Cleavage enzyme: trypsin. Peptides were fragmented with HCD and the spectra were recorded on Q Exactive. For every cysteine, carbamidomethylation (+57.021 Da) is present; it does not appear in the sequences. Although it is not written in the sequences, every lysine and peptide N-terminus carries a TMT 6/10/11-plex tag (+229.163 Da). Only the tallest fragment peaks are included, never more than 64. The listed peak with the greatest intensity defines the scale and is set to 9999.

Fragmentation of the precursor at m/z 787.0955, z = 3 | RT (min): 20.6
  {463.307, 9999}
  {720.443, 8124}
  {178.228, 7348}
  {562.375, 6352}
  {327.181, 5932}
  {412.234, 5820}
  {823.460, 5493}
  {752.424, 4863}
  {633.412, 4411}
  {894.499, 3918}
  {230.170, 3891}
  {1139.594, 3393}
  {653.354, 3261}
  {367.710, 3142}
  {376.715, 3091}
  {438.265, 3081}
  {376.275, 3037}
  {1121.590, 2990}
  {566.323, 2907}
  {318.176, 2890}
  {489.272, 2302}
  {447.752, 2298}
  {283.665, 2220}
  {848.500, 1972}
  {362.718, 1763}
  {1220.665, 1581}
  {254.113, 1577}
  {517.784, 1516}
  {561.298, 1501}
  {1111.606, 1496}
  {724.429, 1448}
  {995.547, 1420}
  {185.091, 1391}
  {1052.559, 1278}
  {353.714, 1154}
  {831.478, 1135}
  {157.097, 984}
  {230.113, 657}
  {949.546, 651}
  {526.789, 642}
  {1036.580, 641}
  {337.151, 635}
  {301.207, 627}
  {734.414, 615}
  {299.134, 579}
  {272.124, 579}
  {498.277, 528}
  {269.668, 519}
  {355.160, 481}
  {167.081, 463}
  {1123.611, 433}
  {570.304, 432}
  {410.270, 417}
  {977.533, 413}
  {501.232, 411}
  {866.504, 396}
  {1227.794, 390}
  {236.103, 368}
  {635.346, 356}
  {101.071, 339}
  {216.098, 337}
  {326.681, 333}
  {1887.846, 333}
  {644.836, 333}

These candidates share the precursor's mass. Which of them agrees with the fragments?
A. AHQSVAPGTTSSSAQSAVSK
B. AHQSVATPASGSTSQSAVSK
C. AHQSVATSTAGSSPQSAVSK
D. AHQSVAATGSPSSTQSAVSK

Candidate D: AHQSVAATGSPSSTQSAVSK. Ion types: b and y; matched: 18 for A, 18 for B, 16 for C and 28 for D.

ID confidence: secure
Interpreted peaks: [(101.071, "immonium Q"), (157.097, "internal-SP-CO"), (167.081, "internal-SP-H2O"), (185.091, "internal-SP"), (216.098, "internal-QS"), (230.113, "internal-TQ"), (230.170, "tag ion"), (254.113, "internal-SPS-H2O"), (272.124, "internal-SPS"), (283.665, "b3++"), (301.207, "b1"), (318.176, "b4-H2O++"), (327.181, "b4++"), (367.710, "b5-H2O++"), (376.275, "y1"), (376.715, "b5++"), (410.270, "a2"), (412.234, "b6++"), (438.265, "b2"), (447.752, "b7++"), (463.307, "y2"), (489.272, "b8-H2O++"), (498.277, "b8++"), (501.232, "internal-PSSTQ"), (517.784, "b9-H2O++"), (526.789, "b9++"), (561.298, "b10-H2O++"), (562.375, "y3"), (566.323, "b3"), (570.304, "b10++"), (633.412, "y4"), (635.346, "b4-H2O"), (653.354, "b4"), (720.443, "y5"), (724.429, "a5"), (734.414, "b5-H2O"), (752.424, "b5"), (823.460, "b6"), (831.478, "y6-NH3"), (848.500, "y6"), (866.504, "a7"), (894.499, "b7"), (949.546, "y7"), (977.533, "b8-H2O"), (995.547, "b8"), (1036.580, "y8"), (1052.559, "b9"), (1111.606, "a10"), (1121.590, "b10-H2O"), (1123.611, "y9"), (1139.594, "b10"), (1220.665, "y10")]